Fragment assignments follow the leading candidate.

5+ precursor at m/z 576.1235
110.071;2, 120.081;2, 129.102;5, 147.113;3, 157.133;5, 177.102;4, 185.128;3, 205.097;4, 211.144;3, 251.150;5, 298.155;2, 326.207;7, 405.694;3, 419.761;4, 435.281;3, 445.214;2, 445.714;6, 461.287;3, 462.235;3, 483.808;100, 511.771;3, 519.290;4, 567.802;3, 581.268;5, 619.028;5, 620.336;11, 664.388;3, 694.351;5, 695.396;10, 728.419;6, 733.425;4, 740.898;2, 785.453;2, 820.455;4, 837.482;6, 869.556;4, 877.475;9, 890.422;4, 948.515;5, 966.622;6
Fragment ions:
| m/z | ion |
|---|---|
| 147.113 | y1 |
| 619.028 | y17(3+) |
| 695.396 | y19(3+) |
| 728.419 | y20(3+) |
| 581.268 | b6 |
| 694.351 | b7 |
| 511.771 | b10(2+) |
| 129.102 | y1-18 |
| 110.071 | imm H |
Candidate peptides:
1. HSDLAGLVTQPDRPVGRHQVLTAPAIK | tentative

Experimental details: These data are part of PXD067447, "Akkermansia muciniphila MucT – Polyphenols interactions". Sample: Akkermansia muciniphila ATCC BAA-835. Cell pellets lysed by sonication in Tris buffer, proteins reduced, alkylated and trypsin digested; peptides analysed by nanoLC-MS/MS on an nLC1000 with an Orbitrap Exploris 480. Recorded for this sample: strain: MucT (ATCC BAA-835); material: cells; medium: basal medium; treatment: vehicle control; time: 12 h. The protease used was trypsin. Fragment spectra were generated by HCD and measured on Orbitrap Exploris 480.